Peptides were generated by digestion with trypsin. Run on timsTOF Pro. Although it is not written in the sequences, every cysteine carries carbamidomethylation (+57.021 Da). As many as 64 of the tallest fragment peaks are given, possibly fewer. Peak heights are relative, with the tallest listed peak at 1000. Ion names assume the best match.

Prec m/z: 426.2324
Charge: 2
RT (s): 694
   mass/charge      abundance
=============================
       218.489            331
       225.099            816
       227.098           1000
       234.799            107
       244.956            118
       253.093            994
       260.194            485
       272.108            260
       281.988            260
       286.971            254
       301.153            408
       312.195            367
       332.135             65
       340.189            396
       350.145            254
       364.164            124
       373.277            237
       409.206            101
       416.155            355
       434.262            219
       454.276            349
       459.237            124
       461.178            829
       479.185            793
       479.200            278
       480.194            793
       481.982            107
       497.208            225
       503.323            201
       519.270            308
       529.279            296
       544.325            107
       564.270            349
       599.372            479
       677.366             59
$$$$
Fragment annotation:
260.194	y2 +LK
373.277	y3 +I
599.372	y5 +PE
253.093	b2 +DH
350.145	b3 +P
479.185	b4 +E
332.135	b3-H2O
461.178	b4-H2O
225.099	a2
Possible sequences: {"DHPEILK": "probable, 85%", "something unlisted": "unlikely, 15%"}
PTMs: none
Elemental formula: C38H62N10O12
Calculated monoisotopic mass: 850.4549 Da
Intensity explained: 40%